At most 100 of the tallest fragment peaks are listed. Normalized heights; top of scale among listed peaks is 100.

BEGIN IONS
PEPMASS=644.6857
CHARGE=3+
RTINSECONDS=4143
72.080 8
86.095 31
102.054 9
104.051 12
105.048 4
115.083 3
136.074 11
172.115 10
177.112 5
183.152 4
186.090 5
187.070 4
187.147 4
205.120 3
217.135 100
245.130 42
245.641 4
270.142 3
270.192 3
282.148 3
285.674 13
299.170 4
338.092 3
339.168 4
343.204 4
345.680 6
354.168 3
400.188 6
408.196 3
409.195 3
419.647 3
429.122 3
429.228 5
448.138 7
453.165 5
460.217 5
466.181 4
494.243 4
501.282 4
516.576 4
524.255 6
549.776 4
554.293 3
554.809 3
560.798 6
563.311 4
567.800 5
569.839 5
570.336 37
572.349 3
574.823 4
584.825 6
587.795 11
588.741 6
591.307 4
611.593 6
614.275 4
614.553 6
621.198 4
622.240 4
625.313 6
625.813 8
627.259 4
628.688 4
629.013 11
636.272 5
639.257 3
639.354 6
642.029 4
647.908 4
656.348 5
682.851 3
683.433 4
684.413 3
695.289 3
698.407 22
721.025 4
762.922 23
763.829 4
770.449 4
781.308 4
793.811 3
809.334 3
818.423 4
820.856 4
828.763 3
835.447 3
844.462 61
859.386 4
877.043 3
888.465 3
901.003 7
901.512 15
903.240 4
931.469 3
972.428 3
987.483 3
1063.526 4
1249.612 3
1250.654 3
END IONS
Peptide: MLYETRPTAVSLPNALR, probability 0.99
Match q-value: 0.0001
Species: Haloferax mediterranei
Stretches of unproven order: T5-R6, P7-A9, P13-R17
Peak annotations: 72.080 V immonium, 86.095 L/I immonium, 102.054 E immonium, 104.051 M immonium, 136.074 Y immonium, 217.135 a2, 245.130 b2, 270.192 y2-H2O, 285.674 y5(2+), 299.170 int(NAL), 408.196 b3, 563.311 y15(3+), 569.839 y11(2+), 570.336 y5, 625.313 b11(2+), 625.813 b11(2+) iso1, 683.433 y6, 698.407 y13(2+), 762.922 y14(2+), 770.449 y7, 835.447 y15-H2O(2+), 844.462 y15(2+), 901.003 y16(2+), 1063.526 b9, 1249.612 b11

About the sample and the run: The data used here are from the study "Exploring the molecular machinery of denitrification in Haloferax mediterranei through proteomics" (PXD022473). organism=Haloferax mediterranei ATCC 33500. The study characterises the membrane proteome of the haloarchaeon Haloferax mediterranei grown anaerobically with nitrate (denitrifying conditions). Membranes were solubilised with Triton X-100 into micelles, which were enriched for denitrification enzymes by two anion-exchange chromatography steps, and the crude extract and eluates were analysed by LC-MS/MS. The sample: strain: R-4 (ATCC 33500); material: membrane fraction (detergent micelles); genotype: wild type; treatment: anaerobic with 50 mM nitrate (denitrifying); time: 6 days anaerobic incubation; medium: 20% salt water with 0.5% yeast extract; extract: Triton X-100 solubilised membrane proteins; method: reversed-phase peptide LC, positive ESI QTOF, Auto MS/MS. The digest was prepared with trypsin. Tandem mass spectra were obtained by CID.